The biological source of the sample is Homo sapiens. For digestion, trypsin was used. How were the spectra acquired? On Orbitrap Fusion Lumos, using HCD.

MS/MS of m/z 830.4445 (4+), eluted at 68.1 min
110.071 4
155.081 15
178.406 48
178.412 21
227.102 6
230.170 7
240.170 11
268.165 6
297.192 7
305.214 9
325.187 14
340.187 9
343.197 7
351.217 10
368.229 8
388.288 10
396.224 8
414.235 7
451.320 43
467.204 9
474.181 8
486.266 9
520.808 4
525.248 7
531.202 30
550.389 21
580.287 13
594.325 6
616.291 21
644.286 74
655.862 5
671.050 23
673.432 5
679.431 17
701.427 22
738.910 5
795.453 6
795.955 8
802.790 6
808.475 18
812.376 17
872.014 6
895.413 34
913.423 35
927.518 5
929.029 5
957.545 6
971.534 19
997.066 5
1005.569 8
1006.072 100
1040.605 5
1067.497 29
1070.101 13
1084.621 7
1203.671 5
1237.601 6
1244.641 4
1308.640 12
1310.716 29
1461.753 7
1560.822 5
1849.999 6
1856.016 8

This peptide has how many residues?
Number of residues: 25.

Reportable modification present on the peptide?
The answer is yes: acetylation on the N-terminus, oxidation on M1, a TMTpro tag on K17 and a TMTpro tag on K25.

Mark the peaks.
y(1) (451.32) | y(2) (550.39) | y(3) (679.43) | y(4) (808.48) | y(5) (971.53) | y(6) (1084.62) | y(8) (1310.72) | y(8)²⁺ (655.86) | y(9)²⁺ (872.01) | y(10)²⁺ (929.03) | y(11)²⁺ (957.55) | y(12)²⁺ (1006.07) | y(12)³⁺ (671.05) | y(14)²⁺ (1070.10) | y(17)²⁺ (1203.67) | y(17)³⁺ (802.79) | b(3) (474.18) | b(4) (531.20) | b(5) (644.29) | b(7) (812.38) | b(8) (913.42) | b(10) (1067.50) | b(12) (1237.60) | b(13) (1308.64) | y(4)-NH3²⁺ (396.22) | y(12)-H2O²⁺ (997.07) | b(4)-CH4SO (467.20) | b(5)-CH4SO (580.29) | b(8)-H2O (895.41) | b(10)-H2O²⁺ (525.25) | b(13)-CH4SO (1244.64) | a(5) (616.29) | int(PG) (155.08) | int(PE) (227.10) | int(GIP) (268.17) | int(PGIG) (325.19) | int(PEL) (340.19) | int(PGNK(tmtpro)) (701.43) | int(PGNK(tmtpro)PE) (927.52) | imm. H (110.07) | whole tag (305.21)

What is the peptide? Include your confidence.
(ac)-M(ox)FHGIPATPGIGAPGNK(tmtpro)PELYEEVK(tmtpro)
Match probability: 99%

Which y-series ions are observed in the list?
y1, y2, y3, y4, y5, y6, y8, y9, y10, y11, y12, y14 and y17.

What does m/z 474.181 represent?
m/z 474.181 corresponds to b(3), i.e. the first 3 residues (MFH), charge 1+.

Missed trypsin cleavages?
No.

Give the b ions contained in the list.
b3, b4, b5, b7, b8, b10, b12 and b13.